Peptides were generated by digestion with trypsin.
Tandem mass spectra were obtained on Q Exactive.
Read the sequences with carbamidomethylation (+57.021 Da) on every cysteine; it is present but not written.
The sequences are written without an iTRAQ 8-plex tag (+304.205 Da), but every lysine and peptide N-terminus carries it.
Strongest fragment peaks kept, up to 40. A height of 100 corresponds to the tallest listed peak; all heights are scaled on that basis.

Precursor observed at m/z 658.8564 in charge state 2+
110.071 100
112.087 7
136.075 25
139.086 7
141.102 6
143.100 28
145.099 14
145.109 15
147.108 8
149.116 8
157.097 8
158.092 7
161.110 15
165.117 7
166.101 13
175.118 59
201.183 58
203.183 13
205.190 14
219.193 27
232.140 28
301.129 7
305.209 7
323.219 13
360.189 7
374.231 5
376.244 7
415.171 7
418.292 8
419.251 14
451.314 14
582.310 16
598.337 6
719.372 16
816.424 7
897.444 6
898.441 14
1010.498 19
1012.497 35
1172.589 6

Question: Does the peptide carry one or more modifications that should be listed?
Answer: No reportable modification.

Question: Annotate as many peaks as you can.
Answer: 110.07 H immonium; 175.12 y1; 136.08 Y immonium; 719.37 b3; 582.31 b2; 419.25 b1; 898.44 y6; 112.09 R-NH3 immonium; 305.21 cleaved tag; 158.09 y1-NH3; 598.34 y4

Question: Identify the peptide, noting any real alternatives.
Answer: NYHIFYR
Estimated probability: 90%

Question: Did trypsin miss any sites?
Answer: Missed sites: 0.

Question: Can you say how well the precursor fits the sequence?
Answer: From the calculated m/z, 658.8563, an error of +0.2 ppm follows.

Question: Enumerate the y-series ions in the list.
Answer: y1, y4 and y6.